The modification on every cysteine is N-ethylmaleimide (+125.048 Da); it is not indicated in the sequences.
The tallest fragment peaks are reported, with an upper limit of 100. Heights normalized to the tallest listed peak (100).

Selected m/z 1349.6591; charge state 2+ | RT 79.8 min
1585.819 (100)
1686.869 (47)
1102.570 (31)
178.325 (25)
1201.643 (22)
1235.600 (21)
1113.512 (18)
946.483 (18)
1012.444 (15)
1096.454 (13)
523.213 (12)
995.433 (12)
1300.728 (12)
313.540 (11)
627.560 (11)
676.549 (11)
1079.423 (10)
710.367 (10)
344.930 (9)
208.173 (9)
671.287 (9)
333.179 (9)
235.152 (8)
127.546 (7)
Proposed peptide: GGNPDVMNNITPGMVVGVNTDVIAGEK
Probability: 90%
Mods: none
Calculated mass: 2697.3102 Da
Error: -2.4 ppm
Matched intensity: 75%
Marked peaks: {"y3": 333.18, "y9": 946.48, "y11": 1102.57, "y12": 1201.64, "y13": 1300.73, "y16": 1585.82, "y17": 1686.87, "y24++": 1235.60, "b7": 671.29, "b10": 1012.44, "b11": 1113.51, "b6-NH3": 523.21, "b10-NH3": 995.43, "b11-NH3": 1096.45}

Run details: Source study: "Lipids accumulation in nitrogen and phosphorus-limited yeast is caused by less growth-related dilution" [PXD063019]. The study's record names Yarrowia lipolytica and Rhodotorula toruloides. Conditions of this sample: strain: IFO0880; material: cells; method: label-free data-dependent acquisition, Orbitrap Fusion Lumos. Proteins were subjected to digestion with trypsin. Fragmentation used: HCD.